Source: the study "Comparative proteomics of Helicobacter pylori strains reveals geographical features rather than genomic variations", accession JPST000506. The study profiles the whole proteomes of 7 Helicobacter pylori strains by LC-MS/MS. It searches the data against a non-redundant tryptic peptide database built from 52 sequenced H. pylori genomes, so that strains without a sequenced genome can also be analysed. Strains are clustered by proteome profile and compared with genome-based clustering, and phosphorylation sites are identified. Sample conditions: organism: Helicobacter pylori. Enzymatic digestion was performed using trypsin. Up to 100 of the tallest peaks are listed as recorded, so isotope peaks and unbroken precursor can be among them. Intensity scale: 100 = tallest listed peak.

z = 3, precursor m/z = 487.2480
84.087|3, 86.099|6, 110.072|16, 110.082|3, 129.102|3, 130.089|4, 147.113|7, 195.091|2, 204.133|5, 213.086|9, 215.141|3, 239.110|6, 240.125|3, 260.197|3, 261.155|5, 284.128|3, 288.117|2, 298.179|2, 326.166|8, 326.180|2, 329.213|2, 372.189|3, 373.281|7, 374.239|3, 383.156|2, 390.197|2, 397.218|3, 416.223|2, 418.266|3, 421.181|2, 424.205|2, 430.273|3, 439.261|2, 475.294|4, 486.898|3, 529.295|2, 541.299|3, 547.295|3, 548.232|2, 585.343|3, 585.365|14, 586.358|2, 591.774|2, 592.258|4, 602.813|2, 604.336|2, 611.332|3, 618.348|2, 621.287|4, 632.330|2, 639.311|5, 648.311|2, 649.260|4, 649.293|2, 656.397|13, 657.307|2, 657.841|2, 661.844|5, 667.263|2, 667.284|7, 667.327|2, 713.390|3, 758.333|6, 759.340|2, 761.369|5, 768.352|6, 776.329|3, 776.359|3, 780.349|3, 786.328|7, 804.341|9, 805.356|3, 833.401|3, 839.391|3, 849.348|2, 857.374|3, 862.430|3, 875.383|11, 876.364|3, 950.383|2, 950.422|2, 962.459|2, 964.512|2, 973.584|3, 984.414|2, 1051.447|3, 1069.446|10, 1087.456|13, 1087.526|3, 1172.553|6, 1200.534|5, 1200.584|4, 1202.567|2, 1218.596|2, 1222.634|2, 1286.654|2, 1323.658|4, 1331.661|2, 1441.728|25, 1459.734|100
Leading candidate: HTEGAGGGHAPDIIK
Estimated confidence: 99%
Close rivals: none in contention
Elemental formula: C62H98N20O21
Precursor error: +0.4 ppm
Matched intensity: 53%
Protein match: Urease subunit beta (ureB, P69996)
Taxon: Helicobacter pylori
Precursor neutral mass: 1458.722 Da
Order not fixed by the main ion series: E3-A5, P11-D12
Annotated peaks:
mz,ion
86.099,imm L/I
110.072,imm H
129.102,y1-H2O
130.089,y1-NH3
147.113,y1
239.110,b2
260.197,y2
288.117,int(TEG)
373.281,y3
421.181,int(HAPD)
585.365,y5
591.774,b13-H2O++
592.258,b7-H2O
602.813,y13-NH3++
648.311,b14-H2O++
649.260,b8-H2O
656.397,y6
657.307,b14++
661.844,y14++
667.284,b8
786.328,b9-H2O
804.341,b9
857.374,b10-H2O
875.383,b10
964.512,y10
1069.446,b12-H2O
1087.456,b12
1200.534,b13
1459.734,prec